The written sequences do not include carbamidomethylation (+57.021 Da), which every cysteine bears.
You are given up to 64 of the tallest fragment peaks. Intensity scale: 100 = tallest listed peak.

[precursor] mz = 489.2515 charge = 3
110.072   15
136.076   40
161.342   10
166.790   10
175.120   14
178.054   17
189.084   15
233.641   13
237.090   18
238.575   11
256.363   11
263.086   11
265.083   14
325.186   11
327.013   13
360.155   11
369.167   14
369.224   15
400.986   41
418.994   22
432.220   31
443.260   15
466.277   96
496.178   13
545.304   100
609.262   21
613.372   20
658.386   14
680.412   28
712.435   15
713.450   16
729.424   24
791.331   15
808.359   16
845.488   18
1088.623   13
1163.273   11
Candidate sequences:
#1 QDHDLQAILQER [very strong]
PTMs: none
Formula: C61H100N20O22
Calculated mass: 1464.7321 Da
Explained intensity: 36%
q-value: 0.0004
Species: Homo sapiens
Peptide ends: one end was not made by the enzyme
Residues whose order the peaks leave open: Q1-D4, Q10-E11
Ions assigned:
110.072   15 H immonium
136.076   40 unassigned
161.342   10 unassigned
166.790   10 unassigned
175.120   14 y1
178.054   17 unassigned
189.084   15 unassigned
233.641   13 unassigned
237.090   18 unassigned
238.575   11 unassigned
256.363   11 unassigned
263.086   11 unassigned
265.083   14 unassigned
325.186   11 unassigned
327.013   13 unassigned
360.155   11 b6-H2O++
369.167   14 b6++
369.224   15 unassigned
400.986   41 unassigned
418.994   22 unassigned
432.220   31 y3
443.260   15 unassigned
466.277   96 unassigned
496.178   13 b4
545.304   100 y4
609.262   21 b5
613.372   20 unassigned
658.386   14 y5
680.412   28 unassigned
712.435   15 unassigned
713.450   16 unassigned
729.424   24 y6
791.331   15 b7-NH3
808.359   16 b7
845.488   18 unassigned
1088.623   13 unassigned
1163.273   11 unassigned

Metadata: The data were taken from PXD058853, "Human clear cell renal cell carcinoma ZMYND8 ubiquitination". The biological source of the sample is Homo sapiens. The study asks how the ubiquitin ligase adaptor SPOP modifies ZMYND8 in clear cell renal cell carcinoma and drives mTOR inhibitor resistance. For this dataset, tagged ZMYND8 was co-expressed with ubiquitin and SPOP in 293T cells and immunopurified (anti-HA or anti-Flag) to map ubiquitination sites. Sample conditions: strain: HEK293T; material: cell lysate immunoprecipitate; genotype: overexpression of tagged ZMYND8, ubiquitin and SPOP. Enzyme: trypsin. Instrument of acquisition: LTQ Orbitrap Elite. Where isotope peaks gave a fragment's charge, it was converted to its singly charged m/z.